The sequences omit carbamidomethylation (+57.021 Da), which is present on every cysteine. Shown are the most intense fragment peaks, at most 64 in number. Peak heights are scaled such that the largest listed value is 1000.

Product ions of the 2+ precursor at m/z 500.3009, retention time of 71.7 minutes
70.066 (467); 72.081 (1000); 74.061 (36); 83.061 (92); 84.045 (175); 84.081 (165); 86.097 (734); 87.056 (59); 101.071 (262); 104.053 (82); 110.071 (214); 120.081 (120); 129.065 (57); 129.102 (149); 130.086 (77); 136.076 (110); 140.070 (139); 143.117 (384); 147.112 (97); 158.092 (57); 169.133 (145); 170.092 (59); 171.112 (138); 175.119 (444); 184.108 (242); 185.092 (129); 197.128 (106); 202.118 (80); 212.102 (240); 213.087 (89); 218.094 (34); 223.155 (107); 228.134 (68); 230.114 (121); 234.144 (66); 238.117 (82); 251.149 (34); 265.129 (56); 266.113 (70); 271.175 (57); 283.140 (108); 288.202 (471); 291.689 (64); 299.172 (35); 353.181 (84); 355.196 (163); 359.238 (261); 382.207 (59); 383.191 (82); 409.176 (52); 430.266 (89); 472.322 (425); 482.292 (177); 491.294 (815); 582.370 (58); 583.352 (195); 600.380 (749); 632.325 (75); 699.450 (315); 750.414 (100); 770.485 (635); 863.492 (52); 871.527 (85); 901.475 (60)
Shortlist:
1) QTAVQLALR (confidence 99%)
Modified residues: none; Formula: C43H78N14O13; Monoisotopic mass: 998.5873 Da; Mass error: -0.0 ppm; Intensity explained: 67%; Bond coverage: 8 of 8; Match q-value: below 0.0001; Source protein: Putative pre-mRNA-splicing factor ATP-dependent RNA helicase DHX32 (Dhx32, Q8BZS9); Location: 121-129; Stretches of unproven order: none
Marked peaks: immonium V = 72.081 | immonium T = 74.061 | immonium Q-NH3 = 84.045 | immonium L/I = 86.097 | a1 = 101.071 | internal AV-CO = 143.117 | y1-NH3 = 158.092 | internal AV = 171.112 | y1 = 175.119 | a2 = 202.118 | b2-H2O = 212.102 | b2-NH3 = 213.087 | internal VQ = 228.134 | b2 = 230.114 | y2-NH3 = 271.175 | b3-H2O = 283.140 | y2 = 288.202 | internal AVQ = 299.172 | y3 = 359.238 | b4-H2O = 382.207 | b4-NH3 = 383.191 | y4 = 472.322 | p-H2O++ = 491.294 | y5-NH3 = 583.352 | y5 = 600.380 | y6 = 699.450 | y7 = 770.485 | y8 = 871.527

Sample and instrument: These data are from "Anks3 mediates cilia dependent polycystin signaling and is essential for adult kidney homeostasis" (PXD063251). The biological source of the sample is Mus musculus. Sample details: strain: Pkd1 flox/flox; Pax8rtTA; TetOCre; material: primary kidney cell culture; extract: anti-Anks3 immunoprecipitate, 75 kDa gel band. Enzyme used for proteolysis: trypsin. Analysis was carried out on Q Exactive Plus.